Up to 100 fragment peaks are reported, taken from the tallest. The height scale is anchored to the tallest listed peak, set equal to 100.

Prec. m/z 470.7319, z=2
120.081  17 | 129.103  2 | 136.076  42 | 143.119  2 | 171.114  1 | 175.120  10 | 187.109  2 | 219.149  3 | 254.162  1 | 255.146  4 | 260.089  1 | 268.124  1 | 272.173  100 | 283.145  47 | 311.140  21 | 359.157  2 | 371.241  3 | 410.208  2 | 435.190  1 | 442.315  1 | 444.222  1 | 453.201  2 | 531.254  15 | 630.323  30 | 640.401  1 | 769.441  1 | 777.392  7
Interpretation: YFVSGDPR (confident)
Chemical formula: C43H61N11O13
Monoisotopic mass: 939.4450 Da
Protein: Glutamate racemase (murI, A0A1M6J020)
Location: 238-245
Observed mass: 939.449 Da
Order taken from the database: G5-D6
Fragment annotation:
* 272.173 = y(2)
* 283.145 = a(2)
* 136.076 = immonium Y
* 630.323 = y(6)
* 311.140 = b(2)
* 120.081 = immonium F
* 531.254 = y(5)
* 175.120 = y(1)
* 777.392 = y(7)
* 255.146 = y(2)-NH3
* 359.157 = internal-VSGD
* 410.208 = b(3)
* 187.109 = internal-VS
* 254.162 = y(2)-H2O
* 260.089 = internal-SGD
* 444.222 = y(4)

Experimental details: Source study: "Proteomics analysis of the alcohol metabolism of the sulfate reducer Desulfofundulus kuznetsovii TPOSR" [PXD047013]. The analysed material came from Desulfofundulus sp. TPOSR. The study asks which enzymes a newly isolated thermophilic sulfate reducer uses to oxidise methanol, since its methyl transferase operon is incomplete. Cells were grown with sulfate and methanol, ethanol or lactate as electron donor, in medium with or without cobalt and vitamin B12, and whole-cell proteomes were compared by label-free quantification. Sample conditions: strain: TPOSR (DSM 110707); genome: GCF_011393055.1; material: cells; treatment: lactate (20 mM) as electron donor; time: mid-exponential phase. Peptides were produced with trypsin as the protease. How were the spectra acquired? On Orbitrap Exploris 480, using HCD.